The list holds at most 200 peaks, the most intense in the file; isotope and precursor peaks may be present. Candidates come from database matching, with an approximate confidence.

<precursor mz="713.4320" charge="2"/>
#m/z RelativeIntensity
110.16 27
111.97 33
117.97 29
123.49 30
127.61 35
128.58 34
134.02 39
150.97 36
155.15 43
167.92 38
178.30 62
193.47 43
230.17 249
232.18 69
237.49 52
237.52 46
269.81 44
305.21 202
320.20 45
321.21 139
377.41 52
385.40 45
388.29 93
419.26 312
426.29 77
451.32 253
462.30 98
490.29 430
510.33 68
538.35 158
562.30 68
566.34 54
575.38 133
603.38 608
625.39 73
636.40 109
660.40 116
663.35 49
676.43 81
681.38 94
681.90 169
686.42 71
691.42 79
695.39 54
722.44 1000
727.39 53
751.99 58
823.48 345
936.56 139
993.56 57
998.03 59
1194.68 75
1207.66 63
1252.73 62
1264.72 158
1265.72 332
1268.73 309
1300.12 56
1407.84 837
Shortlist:
* [+304.2071]-NALTPSSK[+304.2071] [99%]
Formula: C50[13C]14H110N12[15N]4O19
Calculated monoisotopic mass: 1424.8484 Da
Explained intensity: 46%
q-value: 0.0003
Protein's organism: Mus musculus
Precursor neutral mass: 1424.849 Da
Residues the ladder does not order: none
Fragment assignments: 305.21 is cleaved tag; 419.26 is b1; 451.32 is y1; 462.30 is a2; 490.29 is b2; 538.35 is y2; 575.38 is a3; 603.38 is b3; 625.39 is y3; 686.42 is b4-H2O; 722.44 is y4; 823.48 is y5; 936.56 is y6

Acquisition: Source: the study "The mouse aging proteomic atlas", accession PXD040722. Biological source: Mus musculus. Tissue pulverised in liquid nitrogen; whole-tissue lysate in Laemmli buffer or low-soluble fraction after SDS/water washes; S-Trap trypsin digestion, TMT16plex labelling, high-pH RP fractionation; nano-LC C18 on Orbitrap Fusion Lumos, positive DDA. Sample details: strain: C57BL/6J; genotype: wild type; mixed in run: ages 6, 15, 24 and 30 months. The sample was digested using trypsin. The instrument was Orbitrap Fusion Lumos.